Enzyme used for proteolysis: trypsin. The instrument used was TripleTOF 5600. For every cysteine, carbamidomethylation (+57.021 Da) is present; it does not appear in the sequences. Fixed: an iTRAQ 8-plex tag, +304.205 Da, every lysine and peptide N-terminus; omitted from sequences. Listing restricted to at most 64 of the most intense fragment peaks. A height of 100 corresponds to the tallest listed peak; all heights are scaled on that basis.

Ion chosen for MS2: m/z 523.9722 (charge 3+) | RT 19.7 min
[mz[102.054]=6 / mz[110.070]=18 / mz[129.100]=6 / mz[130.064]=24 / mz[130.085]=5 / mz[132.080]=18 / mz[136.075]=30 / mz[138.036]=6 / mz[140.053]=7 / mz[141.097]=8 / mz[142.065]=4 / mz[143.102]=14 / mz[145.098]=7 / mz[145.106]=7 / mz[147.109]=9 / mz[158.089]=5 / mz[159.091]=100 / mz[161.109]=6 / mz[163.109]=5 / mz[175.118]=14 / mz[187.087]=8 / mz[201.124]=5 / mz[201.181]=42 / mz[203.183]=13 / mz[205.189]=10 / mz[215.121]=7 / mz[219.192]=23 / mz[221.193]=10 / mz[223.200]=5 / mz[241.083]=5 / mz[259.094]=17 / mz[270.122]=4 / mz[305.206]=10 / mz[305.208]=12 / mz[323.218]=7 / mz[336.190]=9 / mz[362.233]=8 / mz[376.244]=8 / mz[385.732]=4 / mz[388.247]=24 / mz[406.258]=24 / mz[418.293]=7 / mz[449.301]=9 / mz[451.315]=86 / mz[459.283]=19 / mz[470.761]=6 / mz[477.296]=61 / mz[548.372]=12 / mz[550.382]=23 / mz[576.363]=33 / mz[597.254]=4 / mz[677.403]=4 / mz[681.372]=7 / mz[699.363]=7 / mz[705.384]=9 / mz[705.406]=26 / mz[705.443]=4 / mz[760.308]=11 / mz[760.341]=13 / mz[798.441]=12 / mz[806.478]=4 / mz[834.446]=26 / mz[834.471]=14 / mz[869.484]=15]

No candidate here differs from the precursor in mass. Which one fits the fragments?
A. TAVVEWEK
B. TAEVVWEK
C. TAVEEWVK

TAVEEWVK, candidate C.

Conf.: almost certain
Peak assignments:
102.054 → imm. E
159.091 → imm. W
406.258 → b1
449.301 → a2
451.315 → y1
459.283 → b2-H2O
477.296 → b2
548.372 → a3
550.382 → y2
576.363 → b3
705.406 → b4
834.446 → b5